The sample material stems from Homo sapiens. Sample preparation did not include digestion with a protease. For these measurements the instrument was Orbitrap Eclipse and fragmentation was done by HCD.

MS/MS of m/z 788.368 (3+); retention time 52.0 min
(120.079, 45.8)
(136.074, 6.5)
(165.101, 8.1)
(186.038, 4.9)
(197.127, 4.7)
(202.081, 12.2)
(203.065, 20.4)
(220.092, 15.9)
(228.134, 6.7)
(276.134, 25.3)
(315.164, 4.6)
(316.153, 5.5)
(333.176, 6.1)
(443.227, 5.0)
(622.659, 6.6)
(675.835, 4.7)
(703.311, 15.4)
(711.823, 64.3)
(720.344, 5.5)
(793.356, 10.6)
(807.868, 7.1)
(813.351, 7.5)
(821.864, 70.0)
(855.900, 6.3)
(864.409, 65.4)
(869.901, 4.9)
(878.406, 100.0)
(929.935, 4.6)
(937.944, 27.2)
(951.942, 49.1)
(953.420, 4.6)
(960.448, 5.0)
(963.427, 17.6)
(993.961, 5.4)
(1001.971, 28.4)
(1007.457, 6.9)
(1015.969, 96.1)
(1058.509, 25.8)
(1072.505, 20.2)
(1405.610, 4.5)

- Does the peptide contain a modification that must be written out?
  No, none.

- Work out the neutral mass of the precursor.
  With 1.00728 as the proton mass, (m/z − 1.00728) × 3 = 2362.082 Da.

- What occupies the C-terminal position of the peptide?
  Serine, symbol S.

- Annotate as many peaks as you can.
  {"220.092": "y2", "333.176": "y3", "165.101": "b3++", "720.344": "b6", "963.427": "b9", "711.823": "b13++", "793.356": "b14++", "821.864": "b15++", "878.406": "b16++", "951.942": "b17++", "1015.969": "b18++", "1072.505": "b19++", "202.081": "y2-H2O", "203.065": "y2-NH3", "315.164": "y3-H2O", "316.153": "y3-NH3", "443.227": "y4-H2O", "703.311": "b6-NH3", "1405.610": "b13-NH3", "813.351": "b15-NH3++", "869.901": "b16-NH3++", "1007.457": "b18-NH3++", "228.134": "internal IN", "276.134": "internal FQ", "120.079": "F immonium", "136.074": "Y immonium"}

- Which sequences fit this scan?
  RATNYNAGDRSTDYGIFQINS [confident, 99%]

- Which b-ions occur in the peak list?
  b3, b6, b9, b13, b14, b15, b16, b17, b18 and b19.